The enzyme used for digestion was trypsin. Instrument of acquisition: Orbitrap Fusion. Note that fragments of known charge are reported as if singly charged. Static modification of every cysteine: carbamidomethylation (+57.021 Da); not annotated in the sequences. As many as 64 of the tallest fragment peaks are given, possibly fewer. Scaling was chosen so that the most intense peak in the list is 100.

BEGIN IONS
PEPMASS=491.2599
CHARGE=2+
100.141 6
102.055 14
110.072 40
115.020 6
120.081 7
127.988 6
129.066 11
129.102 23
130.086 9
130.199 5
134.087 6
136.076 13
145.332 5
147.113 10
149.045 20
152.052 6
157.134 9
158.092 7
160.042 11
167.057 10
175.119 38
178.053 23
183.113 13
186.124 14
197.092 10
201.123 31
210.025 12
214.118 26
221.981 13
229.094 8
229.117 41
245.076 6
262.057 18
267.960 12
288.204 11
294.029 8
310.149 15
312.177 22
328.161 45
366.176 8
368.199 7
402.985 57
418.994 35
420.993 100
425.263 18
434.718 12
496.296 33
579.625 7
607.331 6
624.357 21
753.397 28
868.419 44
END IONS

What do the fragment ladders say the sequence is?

At charge 2+, a precursor m/z of 491.2599 gives a neutral mass of 980.505 Da.

Take water plus a proton (19.018) as the start and read the y series from the C-terminus:
y1 175.119: +156.101 = R
y2 312.177: +137.058 = H
y3 425.263: +113.086 = L/I
y4 496.296: +71.033 = A
y5 624.357: +128.061 = Q
y6 753.397: +129.040 = E
y7 868.419: +115.022 = D
From the final y ion to the whole peptide (MH+): 113.09 = L/I

The match is LDEQAIHR (calculated mass 980.504 Da). Telling L from I takes more than these masses.

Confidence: confident, 99%
Labelled peaks: imm E at 102.055 | imm H at 110.072 | y(1)-NH3 at 158.092 | y(1) at 175.119 | a(2) at 201.123 | b(2) at 229.117 | y(2) at 312.177 | y(6)-H2O²⁺ at 368.199 | y(3) at 425.263 | y(7)²⁺ at 434.718 | y(4) at 496.296 | y(5)-NH3 at 607.331 | y(5) at 624.357 | y(6) at 753.397 | y(7) at 868.419